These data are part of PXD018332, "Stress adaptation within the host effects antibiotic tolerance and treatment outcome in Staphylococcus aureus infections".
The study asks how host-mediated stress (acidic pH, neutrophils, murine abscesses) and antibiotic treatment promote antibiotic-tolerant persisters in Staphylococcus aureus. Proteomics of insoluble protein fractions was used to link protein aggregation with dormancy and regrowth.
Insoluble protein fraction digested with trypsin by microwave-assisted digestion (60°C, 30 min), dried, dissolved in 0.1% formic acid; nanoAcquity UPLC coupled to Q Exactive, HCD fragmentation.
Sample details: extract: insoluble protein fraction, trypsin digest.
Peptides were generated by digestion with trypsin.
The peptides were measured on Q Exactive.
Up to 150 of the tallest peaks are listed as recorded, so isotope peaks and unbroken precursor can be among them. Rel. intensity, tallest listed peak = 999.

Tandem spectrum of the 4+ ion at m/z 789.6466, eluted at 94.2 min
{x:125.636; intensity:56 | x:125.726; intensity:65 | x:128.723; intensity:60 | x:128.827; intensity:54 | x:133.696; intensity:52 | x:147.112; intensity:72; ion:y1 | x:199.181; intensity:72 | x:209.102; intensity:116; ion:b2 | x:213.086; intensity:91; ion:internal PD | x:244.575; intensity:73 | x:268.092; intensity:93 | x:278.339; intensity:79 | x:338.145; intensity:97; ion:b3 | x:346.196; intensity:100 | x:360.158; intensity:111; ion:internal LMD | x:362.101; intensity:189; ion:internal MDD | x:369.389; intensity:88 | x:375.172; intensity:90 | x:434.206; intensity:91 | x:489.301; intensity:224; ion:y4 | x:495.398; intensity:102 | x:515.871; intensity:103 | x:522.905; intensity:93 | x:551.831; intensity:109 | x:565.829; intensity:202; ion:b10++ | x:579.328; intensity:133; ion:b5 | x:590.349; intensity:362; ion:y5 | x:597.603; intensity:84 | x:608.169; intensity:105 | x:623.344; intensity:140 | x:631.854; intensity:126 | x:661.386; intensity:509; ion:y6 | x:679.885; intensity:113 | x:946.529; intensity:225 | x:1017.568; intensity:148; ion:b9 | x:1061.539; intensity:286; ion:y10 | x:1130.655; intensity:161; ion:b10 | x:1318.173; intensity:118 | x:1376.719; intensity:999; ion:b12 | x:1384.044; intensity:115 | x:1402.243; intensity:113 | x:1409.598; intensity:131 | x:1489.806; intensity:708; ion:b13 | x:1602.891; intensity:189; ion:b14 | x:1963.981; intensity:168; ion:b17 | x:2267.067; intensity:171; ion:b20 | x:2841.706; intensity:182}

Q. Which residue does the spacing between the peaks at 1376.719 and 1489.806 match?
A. The gap comes to 113.087. The residue that fits is leucine or isoleucine (L/I), residue mass 113.084.

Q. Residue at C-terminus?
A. Lysine (K).

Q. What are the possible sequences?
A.
1. AHELKPDLILMDLLMDDMDGVEATTQIK - high, 99%